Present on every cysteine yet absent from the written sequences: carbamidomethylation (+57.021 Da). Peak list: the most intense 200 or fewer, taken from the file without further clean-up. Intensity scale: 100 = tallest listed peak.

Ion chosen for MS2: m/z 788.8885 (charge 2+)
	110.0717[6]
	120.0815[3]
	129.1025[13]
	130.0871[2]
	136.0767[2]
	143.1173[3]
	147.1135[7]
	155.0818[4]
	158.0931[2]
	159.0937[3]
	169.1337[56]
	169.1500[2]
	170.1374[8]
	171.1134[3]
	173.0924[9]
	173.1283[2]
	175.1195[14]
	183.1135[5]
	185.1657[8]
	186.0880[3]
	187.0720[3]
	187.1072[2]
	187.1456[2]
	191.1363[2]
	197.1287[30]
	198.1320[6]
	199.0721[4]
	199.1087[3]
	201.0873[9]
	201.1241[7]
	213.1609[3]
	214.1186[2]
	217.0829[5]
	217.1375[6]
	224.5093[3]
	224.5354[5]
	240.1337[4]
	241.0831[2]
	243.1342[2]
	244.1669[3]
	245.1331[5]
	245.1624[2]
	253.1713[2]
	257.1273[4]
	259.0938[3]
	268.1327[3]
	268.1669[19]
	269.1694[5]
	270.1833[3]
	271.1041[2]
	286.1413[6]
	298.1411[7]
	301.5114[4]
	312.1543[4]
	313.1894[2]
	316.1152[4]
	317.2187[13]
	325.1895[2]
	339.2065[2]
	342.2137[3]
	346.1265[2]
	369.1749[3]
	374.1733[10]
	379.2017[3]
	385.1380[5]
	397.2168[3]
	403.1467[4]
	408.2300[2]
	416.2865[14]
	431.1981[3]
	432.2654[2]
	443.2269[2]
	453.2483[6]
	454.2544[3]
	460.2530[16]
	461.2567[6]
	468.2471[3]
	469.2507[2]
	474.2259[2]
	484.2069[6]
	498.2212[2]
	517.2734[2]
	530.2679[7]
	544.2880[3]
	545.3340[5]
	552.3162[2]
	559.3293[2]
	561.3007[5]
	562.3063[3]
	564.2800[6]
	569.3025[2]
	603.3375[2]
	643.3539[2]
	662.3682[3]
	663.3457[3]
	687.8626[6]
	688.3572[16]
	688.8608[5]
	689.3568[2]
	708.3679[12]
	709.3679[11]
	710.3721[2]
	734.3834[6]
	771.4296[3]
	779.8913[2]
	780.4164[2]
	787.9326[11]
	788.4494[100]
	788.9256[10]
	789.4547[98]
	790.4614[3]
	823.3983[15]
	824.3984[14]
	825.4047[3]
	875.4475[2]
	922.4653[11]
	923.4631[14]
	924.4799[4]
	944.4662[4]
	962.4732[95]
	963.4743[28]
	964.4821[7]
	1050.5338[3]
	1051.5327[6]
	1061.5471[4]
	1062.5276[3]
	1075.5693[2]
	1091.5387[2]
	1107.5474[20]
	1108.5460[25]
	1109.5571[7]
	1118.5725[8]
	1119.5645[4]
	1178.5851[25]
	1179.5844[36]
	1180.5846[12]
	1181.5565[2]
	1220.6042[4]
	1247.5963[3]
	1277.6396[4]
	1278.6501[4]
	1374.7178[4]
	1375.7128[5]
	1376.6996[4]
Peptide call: LSEEGVPMAVASGSSR (0.99)
PTMs: none
Monoisotopic mass: 1575.7563 Da
Mass error: +3.9 ppm
Neutral mass: 1575.762 Da
Identified fragments: 158.09 [y1-NH3]; 173.13 [a2]; 175.12 [y1]; 183.11 [b2-H2O]; 201.12 [b2]; 268.13 [internal EGV-H2O]; 286.14 [internal EGV]; 312.15 [b3-H2O]; 316.12 [internal EEG]; 346.13 [internal SEE]; 403.15 [internal SEEG]; 498.22 [b5-H2O]; 564.28 [y6]; 663.35 [y7]; 734.38 [y8]; 779.89 [precursor-H2O^2]; 944.47 [y10-H2O]; 962.47 [y10]; 963.47 [y10 isotope]; 964.48 [y10 2nd isotope]; 1061.55 [y11]; 1118.57 [y12]; 1247.60 [y13]

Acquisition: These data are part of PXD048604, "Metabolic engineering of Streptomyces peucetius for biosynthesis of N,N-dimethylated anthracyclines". The sample was obtained from Streptomyces peucetius subsp. caesius. Proteins were subjected to digestion with trypsin. MS instrument: Q Exactive HF | fragmentation: HCD.